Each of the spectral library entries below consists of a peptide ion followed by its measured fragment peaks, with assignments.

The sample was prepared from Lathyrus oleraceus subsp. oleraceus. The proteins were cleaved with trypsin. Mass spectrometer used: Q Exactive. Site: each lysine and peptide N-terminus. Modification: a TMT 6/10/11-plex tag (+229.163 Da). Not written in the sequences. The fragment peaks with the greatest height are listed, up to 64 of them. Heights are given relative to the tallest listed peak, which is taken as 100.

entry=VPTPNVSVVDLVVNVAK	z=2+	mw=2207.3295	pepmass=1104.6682
# peak_mz,relative abundance %,ion
110.072,15,
120.081,4,
136.076,3,
138.055,3,
169.097,4,
173.150,4,
175.156,3,
186.153,4,
188.160,5,
212.103,18,
214.119,4,
226.119,4,
229.186,3,
230.170,100,intact tag
248.181,7,
253.249,57,
255.255,55,
257.263,44,
259.269,33,
283.177,5,
301.243,42,a1
311.171,17,int. PNV
314.171,3,int. VVD
328.187,4,int. VDL
329.238,46,b1
345.198,3,
351.311,4,
376.275,24,y1
380.193,8,
398.203,6,int. PNVS
447.313,22,y2
479.263,4,
496.277,3,
503.267,4,
509.272,4,int. PTPNV
527.339,10,b3
546.381,8,y3
596.304,3,int. PTPNVS
616.351,3,
660.424,10,y4
677.364,4,
704.385,3,
711.365,4,
738.433,8,b5
759.493,10,y5
794.442,3,
810.441,3,
858.561,6,y6
972.650,3,
1002.721,4,
1038.117,3,
1086.670,5,y8
1090.935,3,
1185.737,5,y9
1237.693,5,b10
1350.788,4,b11
1400.545,3,
1466.563,3,
1483.109,3,
1488.810,4,
1580.262,4,
1694.558,5,
1783.296,4,
2055.163,4,
END
Estimated confidence: 0.99

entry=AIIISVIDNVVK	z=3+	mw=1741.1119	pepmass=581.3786
# peak_mz,relative abundance %,ion
136.076,22,
159.113,3,int. SV-CO
169.097,2,int. SV-H2O
173.149,2,
183.113,6,int. IS-H2O
185.056,2,
185.165,3,
186.124,4,int. NV-CO
187.108,3,int. SV
192.102,5,
201.123,2,int. IS
214.118,2,int. NV
220.096,2,
229.118,5,int. ID
230.077,8,int. DN
230.170,27,intact tag
253.249,41,
255.251,36,
257.258,23,
259.265,17,
266.113,2,
273.212,5,a1
284.124,3,
289.118,4,
296.197,2,
301.207,21,b1
307.129,3,
329.145,2,int. DNV
331.254,2,
343.161,4,int. IDN
375.273,2,
376.275,60,y1
383.192,2,
386.296,10,a2
414.291,56,b2
452.182,3,
474.341,2,
475.344,88,y2
499.381,7,a3
523.344,7,
526.366,2,
527.375,80,b3
574.412,10,y3
584.396,2,
594.381,11,
612.463,3,a4
639.460,2,
640.459,42,b4
671.429,3,y4-NH3
688.455,10,y4
693.450,3,
699.496,2,a5
708.479,3,
709.480,100,b5-H2O
727.491,60,b5
780.555,5,
786.455,6,y5-NH3
798.564,3,a6
803.482,11,y5
808.548,28,b6-H2O
814.450,2,
826.560,13,b6
939.646,2,b7
1054.671,6,b8
END
Estimated confidence: 0.99

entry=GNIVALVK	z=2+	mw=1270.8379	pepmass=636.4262
# peak_mz,relative abundance %,ion
110.072,4,
120.080,4,
136.075,1,
171.113,1,
173.149,3,
175.119,3,
186.153,5,
188.160,3,
228.134,1,
229.167,1,
230.170,46,intact tag
247.197,2,
248.180,5,
253.247,100,
255.251,80,
257.260,55,
259.197,2,a1
259.266,37,
275.192,1,
284.197,2,int. IVA
285.155,1,
287.191,8,b1
301.207,2,
301.244,3,
311.238,1,
313.244,1,
317.175,3,
320.228,1,
329.239,3,
330.233,1,y4++
344.212,2,
351.312,2,
372.281,1,
373.239,7,a2
376.275,27,y1
400.275,2,
401.234,26,b2
402.218,3,
441.311,1,
457.298,2,
473.329,2,
475.344,12,y2
486.323,22,a3
490.320,2,
514.318,27,b3
585.392,4,a4
588.428,10,y3
613.386,28,b4
656.428,3,a5
659.465,13,y4
684.423,31,b5
758.535,9,y5
769.512,4,a6
797.508,20,b6
871.617,2,y6
896.576,5,b7
914.587,2,
1042.682,2,
1113.720,3,
1114.718,3,
1116.735,10,
1180.655,1,
1230.529,1,
1271.846,41,prec
END
Estimated confidence: 0.99

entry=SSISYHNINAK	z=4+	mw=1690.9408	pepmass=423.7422
# peak_mz,relative abundance %,ion
110.072,100,imm. H
124.039,3,
136.076,13,imm. Y
166.061,3,
200.139,4,
207.088,6,
223.108,6,
230.170,60,intact tag
235.082,4,
236.160,3,
248.181,3,
252.109,24,int. HN
253.251,43,
255.259,50,
257.265,46,
259.270,38,
273.135,3,int. YH-CO
284.102,3,
289.207,11,a1
299.191,6,
301.129,13,int. YH
313.244,4,
317.202,35,b1
331.254,3,
340.218,3,
347.181,3,
351.312,4,
358.229,3,
370.151,18,int. SYH-H2O
374.224,6,
376.239,39,a2
376.275,71,y1
385.239,23,
386.223,23,b2-H2O
388.161,16,int. SYH
403.252,5,
404.234,97,b2
415.171,5,int. YHN
421.260,4,
447.313,37,y2
489.324,11,a3
502.205,8,int. SYHN
517.319,19,b3
544.329,23,y3-NH3
561.356,13,y3
576.354,3,a4
586.340,14,b4-H2O
604.350,39,b4
657.414,13,y4-NH3
674.440,4,y4
721.404,5,
739.419,16,a5
749.403,18,b5-H2O
754.429,4,
767.413,51,b5
771.456,24,y5-NH3
788.482,5,y5
876.477,7,a6
891.488,4,
904.472,23,b6
908.513,9,y6-NH3
990.519,5,a7
1000.505,3,b7-H2O
1018.516,32,b7
END
Estimated confidence: 0.99

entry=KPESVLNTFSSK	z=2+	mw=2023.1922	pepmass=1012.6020
# peak_mz,relative abundance %,ion
117.973,1,
125.001,1,
131.635,2,
138.610,2,
147.140,1,
155.126,2,
157.713,2,
173.149,4,
175.156,2,
186.153,5,
188.160,6,
217.590,2,
229.167,2,
229.187,2,
230.170,100,intact tag
247.196,4,
253.249,69,
255.257,71,
257.262,78,
259.266,73,
267.637,2,
312.144,2,
313.244,6,
314.134,6,int. PES
316.796,2,
351.312,5,
356.790,3,
373.516,2,
376.276,10,y1
380.648,2,
389.975,3,
395.195,3,
406.039,3,
419.157,3,
426.583,3,
430.301,3,
434.680,3,
463.306,12,y2
550.340,10,y3
559.432,22,a1
587.428,62,b1
661.959,3,
683.951,3,
697.409,5,y4
777.927,3,
779.276,3,
798.452,5,y5
813.525,6,b3
836.227,3,
861.600,4,
900.549,6,b4
912.497,9,y6
971.628,4,
1025.584,7,y7
1349.631,4,
1419.778,6,y11-H2O
1437.786,19,y11
1866.067,6,
1869.113,7,
END
Estimated confidence: 0.99

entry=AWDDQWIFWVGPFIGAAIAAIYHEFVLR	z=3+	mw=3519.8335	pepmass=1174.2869
# peak_mz,relative abundance %,ion
110.071,6,imm. H
111.045,16,
113.060,7,
120.081,12,imm. F
125.060,14,
136.075,3,imm. Y
141.055,39,
143.070,12,
155.070,100,
159.065,18,
159.092,56,imm. W
173.081,16,
175.119,7,y1
177.076,5,
185.081,5,
187.087,5,
191.091,8,
199.096,12,
203.091,6,
205.106,4,
212.103,3,
217.107,6,
217.134,10,int. PF-CO
230.170,10,intact tag
245.128,8,int. PF
253.246,13,
256.166,3,int. AAI
259.270,5,
264.870,3,
267.109,3,int. HE
284.464,3,
298.156,3,
299.673,3,
301.130,3,int. YH
301.206,7,b1
302.150,9,int. GPF
302.260,4,
306.160,4,
340.765,3,
376.275,5,
396.628,3,
425.217,5,
428.913,3,
499.226,4,
534.339,7,y4
602.313,18,b3
654.128,5,
717.340,40,b4
727.594,5,
800.441,6,y6
809.105,4,
817.406,7,a5
845.397,68,b5
1003.484,17,a6
1031.479,57,b6
1076.589,7,y8
1116.574,6,a7
1144.563,27,b7
1147.628,16,y9
1218.662,23,y10
1291.639,21,b8
1331.754,7,y11
1531.834,8,
1817.124,8,
END
Estimated confidence: 0.99